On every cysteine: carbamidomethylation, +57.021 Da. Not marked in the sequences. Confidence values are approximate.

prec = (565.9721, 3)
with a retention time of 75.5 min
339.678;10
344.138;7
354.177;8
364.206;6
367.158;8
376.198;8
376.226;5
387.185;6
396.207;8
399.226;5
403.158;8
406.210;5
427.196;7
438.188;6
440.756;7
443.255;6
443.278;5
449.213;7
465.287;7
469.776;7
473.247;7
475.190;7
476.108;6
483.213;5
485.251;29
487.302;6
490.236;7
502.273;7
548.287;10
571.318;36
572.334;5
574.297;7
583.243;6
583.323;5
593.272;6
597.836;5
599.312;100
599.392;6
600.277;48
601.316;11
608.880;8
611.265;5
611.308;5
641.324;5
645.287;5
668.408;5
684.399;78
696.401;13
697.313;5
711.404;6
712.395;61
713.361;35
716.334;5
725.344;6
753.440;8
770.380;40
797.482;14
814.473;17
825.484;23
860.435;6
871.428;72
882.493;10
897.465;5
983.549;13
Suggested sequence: VRDVELLTGLDFYR
Assignment confidence: very likely
Runners-up: VRDVEILTGLDFYR [long shot]
These differ only by I and L, which have the same mass.
Chemical formula: C77H122N20O23 | Calculated monoisotopic mass: 1694.8992 Da | Error: -2.8 ppm | Matched intensity: 63% | Cleavages seen: 7 of 13 | Precursor neutral mass: 1694.894 Da | Order not shown by the fragments: V1-E5, F12-R14
Annotation (best match): y3 at 485.25, y4 at 600.28, y5 at 713.36, y6 at 770.38, y7 at 871.43, b5 at 599.31, b6 at 712.40, b7 at 825.48, b9 at 983.55, y4-NH3 at 583.24, b3-NH3 at 354.18, a5 at 571.32, a6 at 684.40, a7 at 797.48, internal TGLD at 387.19

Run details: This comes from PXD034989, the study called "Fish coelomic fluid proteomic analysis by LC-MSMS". Protease: trypsin. The peptides were measured on timsTOF Pro.